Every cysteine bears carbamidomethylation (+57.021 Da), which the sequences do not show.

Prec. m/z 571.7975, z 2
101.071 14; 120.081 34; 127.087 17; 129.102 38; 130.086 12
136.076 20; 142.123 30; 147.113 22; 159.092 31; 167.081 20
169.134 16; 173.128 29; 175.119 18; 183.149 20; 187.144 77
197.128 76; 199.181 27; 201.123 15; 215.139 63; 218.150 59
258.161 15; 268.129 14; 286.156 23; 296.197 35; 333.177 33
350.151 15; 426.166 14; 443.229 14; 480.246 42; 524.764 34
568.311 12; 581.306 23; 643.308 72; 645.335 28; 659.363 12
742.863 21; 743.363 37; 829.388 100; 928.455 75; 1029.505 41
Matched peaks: 120.081 imm F | 129.102 y1-18 | 130.086 y1-17 | 136.076 imm Y | 147.113 y1 | 159.092 imm W | 187.144 a2 | 197.128 b2-18 | 201.123 y2-17 | 215.139 b2 | 218.150 y2 | 258.161 internal VW-28 | 286.156 internal VW | 296.197 b3-18 | 333.177 y3 | 350.151 internal WY | 426.166 internal YFD | 480.246 y4 | 643.308 y5 | 645.335 b5-18 | 829.388 y6 | 928.455 y7 | 1029.505 y8
Ranking:
- ITVWYFDAK: 0.99
Modifications: none
Theoretical neutral mass: 1141.5808 Da
Precursor mass error: -0.3 ppm
Intensity explained: 72%
Protein: Prolyl hydroxylase EGLN2 (EGLN2, Q96KS0)
Observed mass: 1141.580 Da
Residues the ladder does not order: none

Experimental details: Sample origin: Homo sapiens. Sample details: strain: HEK293T; medium: DMEM with 10% fetal calf serum and 2 mM glutamine; method: Q Exactive, HCD, label-free. Fragmentation used: HCD.